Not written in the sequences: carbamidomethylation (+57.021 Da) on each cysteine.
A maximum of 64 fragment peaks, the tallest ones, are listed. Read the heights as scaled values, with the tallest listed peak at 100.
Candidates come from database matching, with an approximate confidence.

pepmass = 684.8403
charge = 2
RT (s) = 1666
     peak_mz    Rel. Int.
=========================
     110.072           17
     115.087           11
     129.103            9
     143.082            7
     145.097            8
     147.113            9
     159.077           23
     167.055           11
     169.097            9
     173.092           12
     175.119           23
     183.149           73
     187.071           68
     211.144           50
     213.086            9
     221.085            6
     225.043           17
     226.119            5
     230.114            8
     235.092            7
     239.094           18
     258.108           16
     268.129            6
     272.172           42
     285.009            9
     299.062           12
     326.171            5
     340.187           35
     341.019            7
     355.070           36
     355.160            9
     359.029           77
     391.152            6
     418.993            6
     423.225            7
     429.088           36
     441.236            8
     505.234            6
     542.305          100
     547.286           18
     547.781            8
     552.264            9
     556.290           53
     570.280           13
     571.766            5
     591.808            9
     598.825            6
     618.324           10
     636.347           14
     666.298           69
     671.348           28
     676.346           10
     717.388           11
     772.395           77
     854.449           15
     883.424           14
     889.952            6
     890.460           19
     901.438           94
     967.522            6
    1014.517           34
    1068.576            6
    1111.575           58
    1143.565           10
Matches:
  DAAPLETEPAQAR	very high, 99%
Calculated monoisotopic mass: 1367.6681 Da; Matched intensity: 60%; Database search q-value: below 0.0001; Protein's organism: Frankia alni; Precursor neutral mass: 1367.666 Da
Assignments:
  115.087 internal AA-CO
  143.082 internal AA
  159.077 a2
  169.097 internal AP
  175.119 y1
  183.149 internal PL-CO
  187.071 b2
  211.144 internal PL
  230.114 a3
  258.108 b3
  340.187 internal PLE
  355.160 b4
  441.236 internal PLET
  542.305 y5
  547.286 y10-H2O^2
  547.781 y10-NH3^2
  556.290 y10^2
  570.280 internal PLETE
  591.808 y11^2
  618.324 y12-H2O^2
  671.348 y6
  772.395 y7
  883.424 y8-H2O
  901.438 y8
  1014.517 y9
  1111.575 y10

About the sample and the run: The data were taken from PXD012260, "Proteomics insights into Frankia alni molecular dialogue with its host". Source organism: Frankia alni ACN14a. Sample details: strain: ACN14a. The peptides come from proteins digested with trypsin. These spectra were measured on Q Exactive.